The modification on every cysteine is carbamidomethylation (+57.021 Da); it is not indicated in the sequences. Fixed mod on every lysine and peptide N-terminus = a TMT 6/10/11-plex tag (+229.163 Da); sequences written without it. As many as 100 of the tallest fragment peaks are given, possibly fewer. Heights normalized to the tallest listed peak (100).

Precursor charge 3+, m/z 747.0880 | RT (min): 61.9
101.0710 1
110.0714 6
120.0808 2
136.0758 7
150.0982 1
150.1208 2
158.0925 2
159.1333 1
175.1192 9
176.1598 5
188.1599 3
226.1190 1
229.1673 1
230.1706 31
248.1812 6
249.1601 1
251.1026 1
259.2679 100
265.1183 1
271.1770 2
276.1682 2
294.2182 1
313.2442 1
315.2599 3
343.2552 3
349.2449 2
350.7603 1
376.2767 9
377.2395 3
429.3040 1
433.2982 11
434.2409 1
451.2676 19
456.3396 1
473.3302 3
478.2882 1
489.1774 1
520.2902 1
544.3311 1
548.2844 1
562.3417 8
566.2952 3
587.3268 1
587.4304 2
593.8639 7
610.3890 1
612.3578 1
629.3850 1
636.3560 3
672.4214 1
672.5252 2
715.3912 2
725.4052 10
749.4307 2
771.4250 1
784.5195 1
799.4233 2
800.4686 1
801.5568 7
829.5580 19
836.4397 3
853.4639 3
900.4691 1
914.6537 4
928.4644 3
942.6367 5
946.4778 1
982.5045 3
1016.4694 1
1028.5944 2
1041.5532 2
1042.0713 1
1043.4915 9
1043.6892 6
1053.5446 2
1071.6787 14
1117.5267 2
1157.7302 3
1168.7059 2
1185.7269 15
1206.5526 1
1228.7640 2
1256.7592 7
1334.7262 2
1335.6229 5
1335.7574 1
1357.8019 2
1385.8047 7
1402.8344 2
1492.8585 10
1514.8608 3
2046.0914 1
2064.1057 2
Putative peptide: KLELENAEQYEGK at M+1
ID confidence: 0.85
Alternative assignments: KLELEN(deam)AEQYEGK 0.05
Deamidation and a 13C precursor both add about 1 Da.
Matched intensity: 40%; Neutral mass: 2238.242 Da (M+1 peak); Order taken from the database: none
Annotated peaks for the leading candidate:
  376.2767 y1
  433.2982 y2
  562.3417 y3
  725.4052 y4
  853.4639 y5
  982.5045 y6
  1053.5446 y7
  587.4304 b1
  294.2182 b1++
  350.7603 b2++
  829.5580 b3
  942.6367 b4
  1071.6787 b5
  1185.7269 b6
  1256.7592 b7
  1385.8047 b8
  544.3311 y3-H2O
  836.4397 y5-NH3
  1168.7059 b6-NH3
  672.5252 a2
  801.5568 a3
  1043.6892 a5
  1157.7302 a6
  1228.7640 a7
  101.0710 imm Q
  136.0758 imm Y
  230.1706 tag ion

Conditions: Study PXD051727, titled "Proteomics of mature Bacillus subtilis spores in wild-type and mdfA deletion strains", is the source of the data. The sample was taken from Bacillus subtilis PY79. The proteins were cleaved with trypsin. Acquired on Orbitrap Fusion.